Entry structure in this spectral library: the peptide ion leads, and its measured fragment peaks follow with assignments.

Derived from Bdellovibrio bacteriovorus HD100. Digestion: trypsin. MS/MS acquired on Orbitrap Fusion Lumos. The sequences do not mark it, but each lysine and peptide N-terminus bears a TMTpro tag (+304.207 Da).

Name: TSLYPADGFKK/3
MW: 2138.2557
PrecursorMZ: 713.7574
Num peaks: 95
207.11 4
225.10 3
226.81 3
226.82 41
230.17 37
232.18 3
233.18 15
243.37 3
257.12 6
280.16 4
305.21 27 cleaved tag
323.22 64
328.71 36
358.22 12
362.23 10
363.22 30
372.22 40
388.29 10
406.26 77 b1
445.76 7
451.32 39 y1
475.28 7 b2-18
487.19 10
491.35 10
493.29 33 b2
494.26 7
494.77 7
503.27 56
519.35 100
544.36 77 y4(2+)
567.27 53
578.38 17 a3
601.87 14 y5(2+)
606.38 68 b3
628.41 12
637.39 6 y6(2+)
648.36 5
656.41 23
685.92 68 y7(2+)
741.44 23 a4
767.45 17 y8(2+)
769.44 90 b4
811.32 6
824.00 8 y9(2+)
844.98 9 b10(2+)
850.41 6
854.38 6
867.51 6 y10(2+)
883.62 10 y2
891.51 5
926.57 20
932.59 22
989.57 86
992.08 38
992.58 85
1003.57 6
1005.53 44
1041.60 5
1052.56 47 b7
1066.62 5
1087.71 23 y4
1109.57 4 b8
1133.54 38
1138.66 4
1141.66 6
1198.70 4
1202.74 7 y5
1209.69 26
1214.70 10
1215.71 25
1248.57 9
1270.79 7
1273.77 9 y6
1301.71 3
1370.83 44 y7
1372.75 5
1373.75 5
1378.76 5
1395.64 6
1482.68 4
1483.67 9
1533.89 12 y8
1745.97 5
1746.95 4
1754.98 3
1798.99 3
1800.00 6
1816.99 33
1818.98 16
1825.02 8
1827.02 10
1829.04 23
1831.02 25
2149.92 3
2176.89 3
P(correct): 99%

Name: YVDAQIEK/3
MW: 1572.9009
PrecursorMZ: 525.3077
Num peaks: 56
211.14 4
226.82 27
226.83 17
230.17 13
231.06 5
243.13 4 int(IE)
244.09 3
263.10 6
281.68 4 y2-18(2+)
300.13 4
305.21 49 cleaved tag
316.06 4
331.23 7
341.69 5
361.18 7
386.20 6
387.16 13
388.29 28
404.28 13
406.26 19
422.91 6
440.28 6 a1
451.32 96 y1
455.25 7
461.30 7
468.28 39 b1
490.23 6
516.21 25
548.29 27
562.35 14 y2-18
564.40 16
567.35 24 b2
580.36 81 y2
602.36 12
605.31 30
661.46 15
668.36 14
682.37 100 b3
693.45 20 y3
745.43 5
753.41 33 b4
770.43 7
771.40 22
783.38 12
801.41 5
853.48 5 a5
881.47 30 b5
888.50 26
889.52 6
892.51 10
894.52 15
911.45 6
912.45 6
937.47 5
1042.56 5
1155.94 5
P(correct): 99%

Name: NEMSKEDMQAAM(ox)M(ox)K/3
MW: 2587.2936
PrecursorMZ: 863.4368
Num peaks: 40
207.51 4
226.81 25
226.83 100
230.17 9
305.22 12 cleaved tag
376.25 6
388.29 9
419.26 5 b1
451.32 13 y1
490.77 5
548.30 6 b2
551.37 6
564.33 5
565.36 9
599.84 7 b5(2+)
665.38 6
681.40 6 y3-64
721.88 18 b7(2+)
722.39 5
745.40 9 y3
747.89 5
753.53 5
764.45 16
787.40 10 b8(2+)
820.77 37
831.45 12
842.11 35 p-64(3+)
851.43 9 b9(2+)
865.50 11
886.95 13 b10(2+)
922.46 8 b11(2+)
979.54 12
1142.60 12
1150.58 11
1153.09 13
1182.08 11
1185.09 9
1215.58 6
2341.79 6
2352.55 7
P(correct): 99%

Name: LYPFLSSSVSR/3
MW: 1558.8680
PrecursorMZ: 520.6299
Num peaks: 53
120.08 10 Imm-F
136.08 20 Imm-Y
209.06 2
217.13 5
217.28 2
223.06 7
226.81 10
226.83 32
230.17 4
245.12 8 y2-17
257.85 2
299.06 22
301.06 12
305.21 11 cleaved tag
323.22 3
339.71 6
344.98 4
346.97 4
359.03 3
361.02 6
390.30 8 a1
417.03 9
418.30 40 b1
435.42 2
448.25 11 y4
451.32 23
469.29 3
487.35 6
515.35 32
517.27 2 y5-18
535.28 14 y5
553.37 8 a2
580.36 5
581.36 100 b2
598.39 8
604.30 4 y6-18
622.31 59 y6
622.38 3
628.43 13
639.69 4
655.41 12
678.41 3 b3
697.64 3
714.48 3
717.39 4 y7-18
735.40 33 y7
742.47 14
797.49 7 a4
825.48 28 b4
882.46 11 y8
984.27 2
1155.98 3
1483.62 3
P(correct): 99%

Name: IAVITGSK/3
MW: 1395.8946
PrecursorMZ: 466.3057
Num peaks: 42
215.14 2 int(IT)
226.81 4
226.83 3
230.17 4
233.18 1
246.11 1 int(TGS)
260.67 3 y2-18(2+)
269.68 3 y2(2+)
281.68 1
289.18 6 y3-18(2+)
305.21 9 cleaved tag
309.18 2
339.71 5 y4-18(2+)
363.02 1
388.29 6
390.30 6 a1
392.76 1
401.77 3
418.30 22 b1
451.32 24 y1
452.28 2
461.34 2 a2
488.33 3
489.34 78 b2
508.34 2
538.35 24 y2
560.41 9 a3
565.37 4
577.36 5 y3-18
587.40 4
588.40 100 b3
595.37 35 y3
619.37 3
636.40 6
638.36 1
673.49 2 a4
678.41 5 y4-18
696.42 22 y4
701.49 17 b4
707.44 3
791.49 1 y5-18
809.51 1 y5
P(correct): 99%